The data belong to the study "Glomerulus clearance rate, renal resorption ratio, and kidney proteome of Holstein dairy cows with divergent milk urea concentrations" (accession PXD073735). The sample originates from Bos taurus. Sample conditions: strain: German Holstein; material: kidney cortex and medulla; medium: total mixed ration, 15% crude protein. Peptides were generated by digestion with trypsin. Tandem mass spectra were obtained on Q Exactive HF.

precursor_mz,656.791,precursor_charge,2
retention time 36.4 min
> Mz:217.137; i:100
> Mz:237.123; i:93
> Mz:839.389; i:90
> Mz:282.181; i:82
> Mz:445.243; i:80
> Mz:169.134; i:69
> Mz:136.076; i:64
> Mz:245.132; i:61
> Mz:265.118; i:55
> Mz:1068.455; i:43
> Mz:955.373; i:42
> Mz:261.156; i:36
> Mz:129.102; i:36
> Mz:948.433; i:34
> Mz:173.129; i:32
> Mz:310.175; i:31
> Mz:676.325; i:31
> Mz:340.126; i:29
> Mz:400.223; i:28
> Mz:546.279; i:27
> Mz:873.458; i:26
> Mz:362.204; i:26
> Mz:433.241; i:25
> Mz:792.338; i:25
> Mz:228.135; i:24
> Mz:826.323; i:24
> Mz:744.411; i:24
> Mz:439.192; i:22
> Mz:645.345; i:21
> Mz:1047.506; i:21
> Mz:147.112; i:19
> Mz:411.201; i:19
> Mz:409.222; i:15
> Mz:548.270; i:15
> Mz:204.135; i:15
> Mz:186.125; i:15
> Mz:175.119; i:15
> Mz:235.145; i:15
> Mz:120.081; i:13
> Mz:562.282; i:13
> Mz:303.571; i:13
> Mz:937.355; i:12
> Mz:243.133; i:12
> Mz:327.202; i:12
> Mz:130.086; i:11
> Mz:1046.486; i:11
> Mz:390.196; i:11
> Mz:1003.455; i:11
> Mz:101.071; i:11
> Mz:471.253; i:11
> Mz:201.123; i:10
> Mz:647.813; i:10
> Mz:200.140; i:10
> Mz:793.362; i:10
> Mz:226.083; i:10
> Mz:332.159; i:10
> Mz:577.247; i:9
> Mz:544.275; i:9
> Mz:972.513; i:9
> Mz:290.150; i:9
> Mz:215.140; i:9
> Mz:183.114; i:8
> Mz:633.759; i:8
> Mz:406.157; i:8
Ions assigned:
147.112 → y1
261.156 → y2
390.196 → y3
548.270 → y5
826.323 → y7
955.373 → y8
1068.455 → y9
245.132 → b2
129.102 → y1-H2O
130.086 → y1-NH3
937.355 → y8-H2O
217.137 → a2
Candidate: LMIEM[Dioxidation]DGTENK
Estimated confidence: 0.90
Mods: dioxidation on M5
Explained intensity: 24%
Bonds covered: 7 of 10
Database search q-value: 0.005
Precursor neutral mass: 1311.567 Da
Order not fixed by the main ion series: L1-M2, M5-D6, G7-T8